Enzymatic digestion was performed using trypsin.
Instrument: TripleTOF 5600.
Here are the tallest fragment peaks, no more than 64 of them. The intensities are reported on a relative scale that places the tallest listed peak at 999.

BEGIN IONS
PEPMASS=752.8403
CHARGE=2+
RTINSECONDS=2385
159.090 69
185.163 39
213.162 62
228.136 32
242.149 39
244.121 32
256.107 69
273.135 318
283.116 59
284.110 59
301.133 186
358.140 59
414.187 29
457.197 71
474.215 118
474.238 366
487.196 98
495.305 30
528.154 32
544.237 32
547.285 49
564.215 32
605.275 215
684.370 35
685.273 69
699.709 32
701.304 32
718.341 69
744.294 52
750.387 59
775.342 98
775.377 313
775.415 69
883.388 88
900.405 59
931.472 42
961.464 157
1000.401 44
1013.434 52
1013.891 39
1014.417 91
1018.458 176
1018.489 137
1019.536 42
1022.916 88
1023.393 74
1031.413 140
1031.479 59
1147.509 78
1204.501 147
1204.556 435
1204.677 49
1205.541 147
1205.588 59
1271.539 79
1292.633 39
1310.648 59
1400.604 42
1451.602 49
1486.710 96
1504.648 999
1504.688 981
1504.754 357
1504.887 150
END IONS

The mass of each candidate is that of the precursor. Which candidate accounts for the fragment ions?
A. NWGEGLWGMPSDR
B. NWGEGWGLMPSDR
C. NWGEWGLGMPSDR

B, sequence NWGEGWGLMPSDR.

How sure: secure, 99%
Peak assignments:
159.090 → immonium W
273.135 → a2
283.116 → b2-H2O
284.110 → b2-NH3
301.133 → b2
457.197 → y4-NH3
474.238 → y4
487.196 → b4
605.275 → y5
718.341 → y6
775.377 → y7
883.388 → b8-NH3
900.405 → b8
961.464 → y8
1013.434 → b9-H2O
1014.417 → b9-NH3
1018.489 → y9
1147.509 → y10
1204.556 → y11